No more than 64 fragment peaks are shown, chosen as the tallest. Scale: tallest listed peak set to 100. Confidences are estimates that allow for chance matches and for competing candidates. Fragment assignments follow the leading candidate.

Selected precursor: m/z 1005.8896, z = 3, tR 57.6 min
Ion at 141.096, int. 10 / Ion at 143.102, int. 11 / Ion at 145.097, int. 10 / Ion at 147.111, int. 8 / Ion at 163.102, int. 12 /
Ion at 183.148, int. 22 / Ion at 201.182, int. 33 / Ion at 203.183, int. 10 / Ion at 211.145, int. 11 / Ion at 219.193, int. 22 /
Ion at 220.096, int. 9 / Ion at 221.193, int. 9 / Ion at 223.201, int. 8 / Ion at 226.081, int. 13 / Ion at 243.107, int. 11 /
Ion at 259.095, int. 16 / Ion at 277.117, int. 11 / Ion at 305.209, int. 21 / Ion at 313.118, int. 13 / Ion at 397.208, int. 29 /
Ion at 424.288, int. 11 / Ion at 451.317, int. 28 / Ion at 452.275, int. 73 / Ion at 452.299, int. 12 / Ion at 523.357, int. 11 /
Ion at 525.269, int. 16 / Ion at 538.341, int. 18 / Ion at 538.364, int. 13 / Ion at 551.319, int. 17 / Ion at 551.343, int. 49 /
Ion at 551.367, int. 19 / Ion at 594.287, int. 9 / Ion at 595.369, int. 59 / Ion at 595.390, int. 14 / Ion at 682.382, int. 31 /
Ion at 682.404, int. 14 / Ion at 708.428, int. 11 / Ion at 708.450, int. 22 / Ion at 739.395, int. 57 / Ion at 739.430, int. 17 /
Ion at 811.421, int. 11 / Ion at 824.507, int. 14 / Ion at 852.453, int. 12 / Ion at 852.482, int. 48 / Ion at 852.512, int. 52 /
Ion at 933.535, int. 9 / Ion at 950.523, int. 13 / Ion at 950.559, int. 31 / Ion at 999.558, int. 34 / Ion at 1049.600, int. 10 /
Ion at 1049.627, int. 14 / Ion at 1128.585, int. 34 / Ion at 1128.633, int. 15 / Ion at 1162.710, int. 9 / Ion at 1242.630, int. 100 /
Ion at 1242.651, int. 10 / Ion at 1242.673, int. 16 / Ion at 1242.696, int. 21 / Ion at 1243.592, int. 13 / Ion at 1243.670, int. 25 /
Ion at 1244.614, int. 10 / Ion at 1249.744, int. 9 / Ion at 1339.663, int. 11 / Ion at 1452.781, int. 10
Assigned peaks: 305.21 [whole tag]; 397.21 [PLAD internal]; 424.29 [a1]; 451.32 [y1]; 452.28 [b1]; 523.36 [a2]; 538.34 [y2]; 551.34 [b2]; 595.37 [y3]; 682.38 [b3]; 708.45 [y4]; 739.40 [b4]; 852.48 [b5]; 933.54 [y6-NH3]; 950.56 [y6]; 999.56 [b6]; 1049.63 [y7]; 1128.59 [b7]; 1162.71 [y8]; 1242.65 [b8]; 1249.74 [y9]; 1452.78 [b10]
Proposed peptides:
  [+304.2054]-FVMGLFENPLADQSLVNQLGSK[+304.2054] - confident, 99%
Mods: an iTRAQ 8-plex tag on the N-terminus and an iTRAQ 8-plex tag on K22; Formula: C122[13C]14H219N33[15N]2O39S; Calculated monoisotopic mass: 3014.6361 Da; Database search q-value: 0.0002; Measured neutral mass: 3014.647 Da; Residues whose order the peaks leave open: P9-L10, A11-Q13, N17-Q18

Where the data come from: The origin of the sample is Arachis hypogaea. The sample: run type: fraction series; material: shell; extract: high-pH reversed-phase peptide fraction; itraq channels: mixed treatment conditions. The proteins underwent trypsin digestion. Acquisition instrument: TripleTOF 5600.